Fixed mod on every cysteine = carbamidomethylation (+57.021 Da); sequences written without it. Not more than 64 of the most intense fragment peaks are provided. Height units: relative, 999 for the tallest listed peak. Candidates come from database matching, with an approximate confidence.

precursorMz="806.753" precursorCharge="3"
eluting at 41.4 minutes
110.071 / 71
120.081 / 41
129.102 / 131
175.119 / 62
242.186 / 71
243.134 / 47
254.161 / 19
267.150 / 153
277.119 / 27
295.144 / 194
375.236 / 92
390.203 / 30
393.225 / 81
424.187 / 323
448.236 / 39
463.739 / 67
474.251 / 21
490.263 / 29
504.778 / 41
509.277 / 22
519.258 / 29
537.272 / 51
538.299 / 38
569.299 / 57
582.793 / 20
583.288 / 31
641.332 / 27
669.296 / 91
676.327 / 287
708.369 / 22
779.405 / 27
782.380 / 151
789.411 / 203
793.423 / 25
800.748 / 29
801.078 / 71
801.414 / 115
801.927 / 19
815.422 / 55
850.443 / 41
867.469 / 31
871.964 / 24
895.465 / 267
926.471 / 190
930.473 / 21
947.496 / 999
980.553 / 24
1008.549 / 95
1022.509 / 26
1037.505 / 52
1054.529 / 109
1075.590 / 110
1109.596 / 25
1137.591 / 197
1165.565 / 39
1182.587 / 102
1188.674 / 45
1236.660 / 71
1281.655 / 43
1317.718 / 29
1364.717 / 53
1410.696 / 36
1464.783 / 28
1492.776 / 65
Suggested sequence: RPNGEDLIIEVQQHIGEDTVR (firm)
Formula: C102H168N32O36; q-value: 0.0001; Protein: ATP synthase subunit beta (atpD, A0A0H5B424); Precursor neutral mass: 2417.237 Da; Order not fixed by the main ion series: R1-P2, N3-D6, G16-E17, T19-V20
Peak assignments: imm H (110.07), y1 (175.12), int IE (243.13), b2 (254.16), y3 (375.24), b8^2+ (448.24), y8^2+ (463.74), y4 (490.26), b9^2+ (504.78), y9-17^2+ (519.26), b10^2+ (569.30), y10-18^2+ (582.79), y10-17^2+ (583.29), y11^2+ (641.33), b6 (669.30), y6 (676.33), b7 (782.38), y7 (789.41), precursor-18^3+ (800.75), precursor-17^3+ (801.08), precursor-17^3+ M+1 (801.41), b14^2+ (815.42), a8 (867.47), b15^2+ (871.96), b8 (895.47), y8 (926.47), a9 (980.55), b9 (1008.55), b18^2+ (1022.51), y9-17 (1037.51), y9 (1054.53), a10 (1109.60), b10 (1137.59), y10-17 (1165.57), y10 (1182.59), b11 (1236.66), y11 (1281.66), b12 (1364.72), y12 (1410.70), b13 (1492.78)
Apparently also in the isolation window: FFELKPAATVDAFR [z=2] - b2 (295.14), y3 (393.23), b3 (424.19), b4 (537.27), y6 (708.37), y7 (779.41), y8 (850.44), y9 (947.50), y10 (1075.59), y11 (1188.67), y12 (1317.72), y13 (1464.78)

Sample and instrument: The sample material stems from Prevotella intermedia ATCC 25611 = DSM 20706. Sample conditions: strain: ATCC 25611. Proteins were digested with trypsin. MS/MS acquired on Orbitrap Fusion Lumos.